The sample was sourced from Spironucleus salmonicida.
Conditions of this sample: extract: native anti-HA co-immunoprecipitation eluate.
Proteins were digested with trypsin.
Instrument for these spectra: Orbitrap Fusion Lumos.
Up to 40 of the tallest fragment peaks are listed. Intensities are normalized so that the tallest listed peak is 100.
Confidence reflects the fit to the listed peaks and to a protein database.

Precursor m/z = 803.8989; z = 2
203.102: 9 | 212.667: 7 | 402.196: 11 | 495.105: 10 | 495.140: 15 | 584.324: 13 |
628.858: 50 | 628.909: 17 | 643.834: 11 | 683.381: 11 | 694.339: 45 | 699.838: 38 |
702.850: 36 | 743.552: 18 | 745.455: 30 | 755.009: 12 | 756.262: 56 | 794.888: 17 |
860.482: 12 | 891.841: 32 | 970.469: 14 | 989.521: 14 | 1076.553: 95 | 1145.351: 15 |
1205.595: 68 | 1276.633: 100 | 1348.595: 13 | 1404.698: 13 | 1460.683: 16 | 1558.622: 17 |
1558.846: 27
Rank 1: TTQAESEDSERLLK [high]
Error: -0.8 ppm
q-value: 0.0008
Protein: 26S protease regulatory subunit S10B (SS50377_17713, V6LE00)
Residues: 37-50
Taxon: Spironucleus salmonicida
Measured neutral mass: 1605.783 Da
Order not shown by the fragments: S9-L13
Assignments: 745.455 y6 | 860.482 y7 | 989.521 y8 | 1076.553 y9 | 1205.595 y10 | 1276.633 y11 | 1404.698 y12 | 702.850 y12^2 | 203.102 b2 | 402.196 b4 | 1460.683 b13 | 694.339 y12-17^2 | 794.888 precursor-18^2